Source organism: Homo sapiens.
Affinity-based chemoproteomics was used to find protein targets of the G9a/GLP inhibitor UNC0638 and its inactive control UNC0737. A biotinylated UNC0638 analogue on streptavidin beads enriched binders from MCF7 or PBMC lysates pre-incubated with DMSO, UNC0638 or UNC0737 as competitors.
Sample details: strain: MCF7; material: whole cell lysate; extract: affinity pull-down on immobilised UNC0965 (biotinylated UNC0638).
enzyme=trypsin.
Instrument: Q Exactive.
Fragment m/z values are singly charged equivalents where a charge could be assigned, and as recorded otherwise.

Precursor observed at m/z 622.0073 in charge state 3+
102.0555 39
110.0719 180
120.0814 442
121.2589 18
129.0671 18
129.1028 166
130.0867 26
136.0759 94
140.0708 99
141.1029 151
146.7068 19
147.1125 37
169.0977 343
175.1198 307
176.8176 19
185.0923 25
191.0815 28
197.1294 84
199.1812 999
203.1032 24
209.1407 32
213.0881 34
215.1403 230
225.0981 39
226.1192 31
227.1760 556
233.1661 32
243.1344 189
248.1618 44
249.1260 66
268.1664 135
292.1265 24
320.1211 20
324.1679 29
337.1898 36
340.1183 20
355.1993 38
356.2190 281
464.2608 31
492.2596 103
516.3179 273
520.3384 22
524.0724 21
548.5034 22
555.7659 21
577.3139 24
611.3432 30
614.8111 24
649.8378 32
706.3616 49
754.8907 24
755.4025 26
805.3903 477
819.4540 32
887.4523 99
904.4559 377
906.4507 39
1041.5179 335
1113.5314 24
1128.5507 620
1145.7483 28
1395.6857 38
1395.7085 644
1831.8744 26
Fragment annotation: 175.1198 -> y1; 516.3179 -> y4; 805.3903 -> y7; 904.4559 -> y8; 1041.5179 -> y9; 1128.5507 -> y10; 649.8378 -> y12²⁺; 1395.7085 -> y13; 227.1760 -> b2; 356.2190 -> b3; 199.1812 -> a2; 141.1029 -> internal PA-CO; 169.0977 -> internal PA; 215.1403 -> internal LE-CO; 225.0981 -> internal SH; 243.1344 -> internal LE; 268.1664 -> internal PAV; 324.1679 -> internal VSH; 355.1993 -> internal PAVS; 492.2596 -> internal PAVSH; 102.0555 -> immonium E; 110.0719 -> immonium H
Best match: LLEIPAVSHVCADLLDR
Confidence in the match: confident
Modifications: none | Precursor mass error: +4.1 ppm | Share of listed intensity explained: 76% | Backbone bonds with an ion: 10 of 16 | Protein match: Zinc finger and BTB domain-containing protein 7A (ZBTB7A, O95365) | Protein positions: 113-129 | Taxon: Homo sapiens